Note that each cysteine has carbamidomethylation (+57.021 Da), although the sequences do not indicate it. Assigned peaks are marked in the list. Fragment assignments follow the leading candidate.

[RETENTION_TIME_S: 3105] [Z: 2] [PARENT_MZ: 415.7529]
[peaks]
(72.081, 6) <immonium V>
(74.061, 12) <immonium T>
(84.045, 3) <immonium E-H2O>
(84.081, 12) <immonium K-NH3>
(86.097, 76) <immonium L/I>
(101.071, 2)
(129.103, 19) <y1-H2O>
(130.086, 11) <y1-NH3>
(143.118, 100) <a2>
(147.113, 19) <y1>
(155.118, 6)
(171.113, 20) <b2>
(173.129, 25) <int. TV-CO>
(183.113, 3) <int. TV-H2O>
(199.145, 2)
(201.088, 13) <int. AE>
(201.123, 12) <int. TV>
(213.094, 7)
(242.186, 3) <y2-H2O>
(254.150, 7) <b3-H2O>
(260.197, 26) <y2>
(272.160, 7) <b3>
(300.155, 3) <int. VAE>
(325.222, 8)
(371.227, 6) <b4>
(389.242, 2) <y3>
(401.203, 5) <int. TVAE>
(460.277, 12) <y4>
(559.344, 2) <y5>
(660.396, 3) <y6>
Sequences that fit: {"GLTVAELK": 0.99}
PTMs: none; Calculated mass: 829.4909 Da; Precursor error: +0.4 ppm; Intensity explained: 94%; Backbone bonds with an ion: 6 of 7; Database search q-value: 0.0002; Stretches of unproven order: G1-L2

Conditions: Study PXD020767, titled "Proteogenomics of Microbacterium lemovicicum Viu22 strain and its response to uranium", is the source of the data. Taxonomy: Microbacterium sp. LEw-1055. Recorded for this sample: strain: Viu22. Cleaved with trypsin. Mass spectrometer used: Q Exactive HF.